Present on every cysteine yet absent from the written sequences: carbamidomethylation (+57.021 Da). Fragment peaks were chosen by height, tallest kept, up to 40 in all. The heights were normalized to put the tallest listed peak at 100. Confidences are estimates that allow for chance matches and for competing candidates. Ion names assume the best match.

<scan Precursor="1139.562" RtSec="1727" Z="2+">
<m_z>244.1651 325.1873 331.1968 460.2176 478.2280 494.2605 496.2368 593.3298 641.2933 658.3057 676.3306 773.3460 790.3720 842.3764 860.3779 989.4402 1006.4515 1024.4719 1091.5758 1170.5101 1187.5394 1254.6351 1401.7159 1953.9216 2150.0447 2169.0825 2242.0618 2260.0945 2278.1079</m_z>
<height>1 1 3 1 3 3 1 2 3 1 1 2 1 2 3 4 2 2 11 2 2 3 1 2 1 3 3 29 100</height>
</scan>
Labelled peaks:
ion	m/z
y2	244.17
b3	325.19
y3	331.20
y4	494.26
b5-NH3	496.24
y5	593.33
b6	676.33
b7-NH3	773.35
b7	790.37
b8-NH3	860.38
b9	1024.47
y10	1091.58
b10-NH3	1170.51
b10	1187.54
y11	1254.64
y12	1401.72
y17	1953.92
y19	2150.04
precursor	2278.11
Sequence: QPVSTYNSFYPTSNVVYSPK
Conf.: 99%
Lower-ranked matches: -
PTMs: none | Formula: C105H152N24O33 | Intensity explained: 74% | Bonds covered: 11 of 19 | Source protein: Keratin-associated protein 15-1 (Krtap15-1, Q9QZU5) | Organism: Mus musculus

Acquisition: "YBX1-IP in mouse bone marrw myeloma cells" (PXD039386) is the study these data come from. Sampled organism(s): Mus musculus. Sample conditions: material: bone marrow myeloma cells; treatment: immunoprecipitation with anti-YBX1 antibody; extract: YBX1 immunoprecipitate, in-gel trypsin digest. Proteins were digested with trypsin. Fragmentation: CID; instrument: Q Exactive HF.